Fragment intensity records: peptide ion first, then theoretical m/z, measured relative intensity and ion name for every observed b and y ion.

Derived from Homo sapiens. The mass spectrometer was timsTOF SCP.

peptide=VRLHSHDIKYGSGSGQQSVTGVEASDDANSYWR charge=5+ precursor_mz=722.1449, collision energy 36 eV
(306.150, 22) <y4^2>
(365.709, 100) <b6^2>
(369.261, 44) <b3>
(398.690, 63) <y6^2>
(423.222, 78) <b7^2>
(506.320, 50) <b4>
(524.262, 20) <y3>
(593.352, 53) <b5>
(611.294, 40) <y4>
(657.273, 33) <y11^2>
(725.337, 22) <y5>
(725.881, 52) <b13^2>
(769.397, 67) <b14^2>
(796.374, 28) <y6>
(797.908, 69) <b15^2>
(911.401, 31) <y7>
(958.522, 21) <b8>
(1026.427, 44) <y8>
(1313.539, 36) <y11>
(1469.629, 24) <y13>

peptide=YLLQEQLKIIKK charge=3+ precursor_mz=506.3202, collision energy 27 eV
(275.208, 54) <y2>
(277.155, 38) <b2>
(388.292, 43) <y3>
(501.376, 39) <y4>
(564.361, 75) <y9^2>
(620.903, 100) <y10^2>
(629.471, 64) <y5>
(647.340, 35) <b5>
(677.445, 87) <y11^2>
(742.555, 18) <y6>
(870.614, 45) <y7>
(999.656, 11) <y8>

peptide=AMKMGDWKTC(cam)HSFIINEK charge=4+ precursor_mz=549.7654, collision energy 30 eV
(331.180, 44) <b3>
(390.198, 25) <y3>
(462.220, 87) <b4>
(503.282, 54) <y4>
(519.242, 10) <b5>
(525.249, 80) <b9^2>
(574.282, 62) <y9^2>
(616.366, 67) <y5>
(624.806, 68) <y10^2>
(634.269, 86) <b6>
(688.853, 100) <y11^2>
(763.435, 60) <y6>
(820.348, 43) <b7>
(839.406, 22) <y13^2>
(850.467, 11) <y7>